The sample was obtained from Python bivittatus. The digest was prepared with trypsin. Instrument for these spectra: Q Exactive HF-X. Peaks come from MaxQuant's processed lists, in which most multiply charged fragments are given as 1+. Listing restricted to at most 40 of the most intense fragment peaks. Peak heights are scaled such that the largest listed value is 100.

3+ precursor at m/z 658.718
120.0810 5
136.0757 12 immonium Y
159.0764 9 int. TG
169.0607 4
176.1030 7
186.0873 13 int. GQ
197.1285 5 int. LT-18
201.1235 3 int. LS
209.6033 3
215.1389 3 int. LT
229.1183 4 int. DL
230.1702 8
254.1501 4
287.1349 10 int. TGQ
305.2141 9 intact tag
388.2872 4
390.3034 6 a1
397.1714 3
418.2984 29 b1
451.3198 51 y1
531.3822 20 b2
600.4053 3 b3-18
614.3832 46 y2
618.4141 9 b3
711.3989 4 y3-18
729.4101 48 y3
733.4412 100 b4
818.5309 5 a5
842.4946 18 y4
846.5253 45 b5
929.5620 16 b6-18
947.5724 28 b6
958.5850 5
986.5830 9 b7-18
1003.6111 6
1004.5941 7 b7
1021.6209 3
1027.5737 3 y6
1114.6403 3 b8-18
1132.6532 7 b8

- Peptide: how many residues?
  It contains 12 residues.

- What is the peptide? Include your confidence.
  [+304.2071]-ILSDLTGQLDYK[+304.2071] (confidence 0.99)

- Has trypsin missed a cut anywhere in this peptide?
  Missed sites: 0.

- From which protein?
  Trifunctional enzyme subunit alpha, mitochondrial (HADHA, A0A9F2NGY9), residues 431 to 442.

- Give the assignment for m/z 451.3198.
  m/z 451.3198 represents y1, namely the last residue (K), charge 1+.

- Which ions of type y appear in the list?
  y1, y2, y3, y4 and y6.